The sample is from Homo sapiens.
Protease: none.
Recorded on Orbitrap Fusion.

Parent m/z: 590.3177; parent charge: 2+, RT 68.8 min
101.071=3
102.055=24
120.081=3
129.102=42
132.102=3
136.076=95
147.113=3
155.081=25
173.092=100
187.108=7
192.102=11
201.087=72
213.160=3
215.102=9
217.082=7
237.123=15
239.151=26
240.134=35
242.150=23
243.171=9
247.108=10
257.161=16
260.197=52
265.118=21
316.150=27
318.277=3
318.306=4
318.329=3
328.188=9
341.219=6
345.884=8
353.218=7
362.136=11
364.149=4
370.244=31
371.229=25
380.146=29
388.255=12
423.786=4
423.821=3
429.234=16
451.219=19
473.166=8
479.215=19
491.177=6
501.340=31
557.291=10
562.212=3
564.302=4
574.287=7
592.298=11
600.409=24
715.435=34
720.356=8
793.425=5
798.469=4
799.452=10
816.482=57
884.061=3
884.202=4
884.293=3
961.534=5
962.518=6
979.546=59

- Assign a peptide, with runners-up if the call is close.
  AEYTDVLQKI (prob. 99%)

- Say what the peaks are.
  132.102 y1; 260.197 y2; 388.255 y3; 501.340 y4; 600.409 y5; 715.435 y6; 816.482 y7; 979.546 y8; 201.087 b2; 364.149 b3; 243.171 y2-17; 370.244 y3-18; 371.229 y3-17; 798.469 y7-18; 799.452 y7-17; 961.534 y8-18; 962.518 y8-17; 562.212 b5-18; 173.092 a2; 187.108 internal-DV-28; 213.160 internal-VL; 215.102 internal-DV; 217.082 internal-TD; 237.123 internal-YT-28; 242.150 internal-LQ; 247.108 internal-YT-18; 257.161 internal-QK; 265.118 internal-YT; 316.150 internal-TDV; 328.188 internal-DVL; 341.219 internal-VLQ; 362.136 internal-YTD-18; 380.146 internal-YTD; 429.234 internal-TDVL; 479.215 internal-YTDV; 101.071 imm(Q); 102.055 imm(E); 136.076 imm(Y)